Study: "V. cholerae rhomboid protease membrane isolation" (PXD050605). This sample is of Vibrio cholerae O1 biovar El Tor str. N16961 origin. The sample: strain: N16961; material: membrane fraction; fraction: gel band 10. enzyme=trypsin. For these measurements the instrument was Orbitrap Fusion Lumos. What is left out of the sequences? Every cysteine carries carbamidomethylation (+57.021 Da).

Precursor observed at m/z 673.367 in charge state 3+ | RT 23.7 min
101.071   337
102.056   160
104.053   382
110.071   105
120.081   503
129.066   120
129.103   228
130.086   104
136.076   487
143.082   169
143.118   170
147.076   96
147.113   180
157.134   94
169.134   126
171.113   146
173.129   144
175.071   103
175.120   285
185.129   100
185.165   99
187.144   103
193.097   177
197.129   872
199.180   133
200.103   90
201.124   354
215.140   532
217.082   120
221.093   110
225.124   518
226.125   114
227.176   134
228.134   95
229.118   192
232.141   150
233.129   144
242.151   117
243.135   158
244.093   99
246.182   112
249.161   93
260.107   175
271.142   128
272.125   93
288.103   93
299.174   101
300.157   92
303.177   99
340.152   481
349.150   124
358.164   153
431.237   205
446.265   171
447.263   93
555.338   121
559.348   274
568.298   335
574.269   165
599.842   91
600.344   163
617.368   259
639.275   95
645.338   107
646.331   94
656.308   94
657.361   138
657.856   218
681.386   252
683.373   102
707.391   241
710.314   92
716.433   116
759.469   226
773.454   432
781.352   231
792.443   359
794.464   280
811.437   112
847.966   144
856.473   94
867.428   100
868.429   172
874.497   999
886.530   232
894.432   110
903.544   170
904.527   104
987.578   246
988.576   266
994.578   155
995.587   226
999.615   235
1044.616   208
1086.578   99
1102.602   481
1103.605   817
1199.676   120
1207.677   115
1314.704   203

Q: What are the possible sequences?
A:
1. AAQIDLAQYGITGVTELVR: high, 99%

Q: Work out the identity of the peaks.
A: 874.497 -> y8 | 136.076 -> imm(Y) | 773.454 -> y7 | 101.071 -> imm(Q) | 175.120 -> y1 | 988.576 -> y9 M+1 | 617.368 -> y5 | 987.578 -> y9 | 1044.616 -> y10 | 143.082 -> b2 | 600.344 -> y5-NH3 | 102.056 -> imm(E) | 271.142 -> b3 | 716.433 -> y6 | 1207.677 -> y11 | 811.437 -> b8 | 683.373 -> b7

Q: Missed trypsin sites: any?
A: The peptide contains none.

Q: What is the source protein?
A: Phosphoenolpyruvate carboxykinase (ATP) (pckA, Q9KNK0), residues 9 to 27.